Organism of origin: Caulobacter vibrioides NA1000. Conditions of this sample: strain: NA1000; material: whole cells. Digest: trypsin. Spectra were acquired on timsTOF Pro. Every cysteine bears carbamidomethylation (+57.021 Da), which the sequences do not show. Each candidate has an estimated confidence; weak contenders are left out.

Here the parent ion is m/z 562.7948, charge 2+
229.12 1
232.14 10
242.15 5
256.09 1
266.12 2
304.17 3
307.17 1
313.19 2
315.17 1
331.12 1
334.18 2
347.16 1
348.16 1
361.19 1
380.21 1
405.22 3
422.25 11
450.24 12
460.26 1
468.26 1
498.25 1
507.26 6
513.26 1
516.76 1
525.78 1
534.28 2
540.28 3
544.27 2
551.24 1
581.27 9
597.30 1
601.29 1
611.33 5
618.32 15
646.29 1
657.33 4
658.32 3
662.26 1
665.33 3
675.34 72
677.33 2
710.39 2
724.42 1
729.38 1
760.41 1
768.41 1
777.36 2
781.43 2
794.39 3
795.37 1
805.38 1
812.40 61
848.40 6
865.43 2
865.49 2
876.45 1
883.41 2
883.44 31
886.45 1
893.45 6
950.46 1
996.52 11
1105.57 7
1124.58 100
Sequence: GALAHGGTLDGR
Match probability: 0.99
Lower-ranked matches: nothing close
Chemical formula: C46H77N17O16
Calculated monoisotopic mass: 1123.5734 Da
Precursor mass error: +1.4 ppm
Share of listed intensity explained: 83%
Cleavages seen: 10 of 11
Organism: Caulobacter vibrioides
Precursor neutral mass: 1123.575 Da
Termini: one end was not made by the enzyme
Stretches of unproven order: G7-T8
Annotated peaks: 229.12 = internal LD, 232.14 = y2, 242.15 = b3, 266.12 = internal AHG, 313.19 = b4, 347.16 = y3, 422.25 = a5, 450.24 = b5, 460.26 = y4, 507.26 = b6, 534.28 = y11^2, 544.27 = y5-17, 601.29 = y6-17, 618.32 = y6, 657.33 = y7-18, 658.32 = y7-17, 665.33 = b8, 675.34 = y7, 760.41 = b9-18, 794.39 = y8-18, 795.37 = y8-17, 812.40 = y8, 865.43 = y9-18, 883.44 = y9, 893.45 = b10, 950.46 = b11, 996.52 = y10, 1124.58 = prec